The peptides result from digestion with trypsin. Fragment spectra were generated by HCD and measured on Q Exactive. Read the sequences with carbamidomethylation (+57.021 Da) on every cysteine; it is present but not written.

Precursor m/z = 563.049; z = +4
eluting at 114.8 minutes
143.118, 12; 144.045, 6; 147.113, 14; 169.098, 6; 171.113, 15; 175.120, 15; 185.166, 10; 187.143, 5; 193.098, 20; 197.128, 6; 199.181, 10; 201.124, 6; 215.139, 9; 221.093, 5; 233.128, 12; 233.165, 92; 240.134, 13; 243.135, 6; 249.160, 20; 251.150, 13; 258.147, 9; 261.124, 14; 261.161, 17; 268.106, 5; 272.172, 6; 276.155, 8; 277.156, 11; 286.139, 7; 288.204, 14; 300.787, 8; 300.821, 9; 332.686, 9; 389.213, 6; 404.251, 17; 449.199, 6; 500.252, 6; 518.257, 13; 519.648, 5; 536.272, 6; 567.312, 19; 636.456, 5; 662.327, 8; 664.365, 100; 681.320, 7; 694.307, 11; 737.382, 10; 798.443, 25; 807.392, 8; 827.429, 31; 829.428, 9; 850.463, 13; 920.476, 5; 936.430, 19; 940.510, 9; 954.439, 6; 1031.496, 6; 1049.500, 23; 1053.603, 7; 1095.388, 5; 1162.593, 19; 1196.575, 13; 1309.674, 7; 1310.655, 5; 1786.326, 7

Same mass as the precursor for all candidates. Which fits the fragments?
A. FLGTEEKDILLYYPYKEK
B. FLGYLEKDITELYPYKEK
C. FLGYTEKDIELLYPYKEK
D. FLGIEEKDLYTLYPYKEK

C (FLGYTEKDIELLYPYKEK).

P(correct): 99%
Matched peaks: 147.113 -> y1, 276.155 -> y2, 404.251 -> y3, 567.312 -> y4, 664.365 -> y5, 332.686 -> y5^2+, 827.429 -> y6, 940.510 -> y7, 1053.603 -> y8, 261.161 -> b2, 954.439 -> b8, 1196.575 -> b10, 1309.674 -> b11, 258.147 -> y2-H2O, 936.430 -> b8-H2O, 233.165 -> a2, 143.118 -> int(LG-CO), 171.113 -> int(LG), 193.098 -> int(GY-CO), 215.139 -> int(IE-CO), 221.093 -> int(GY), 233.128 -> int(YP-CO), 243.135 -> int(IE), 249.160 -> int(LY-CO), 261.124 -> int(YP), 277.156 -> int(LY), 518.257 -> int(PYKE)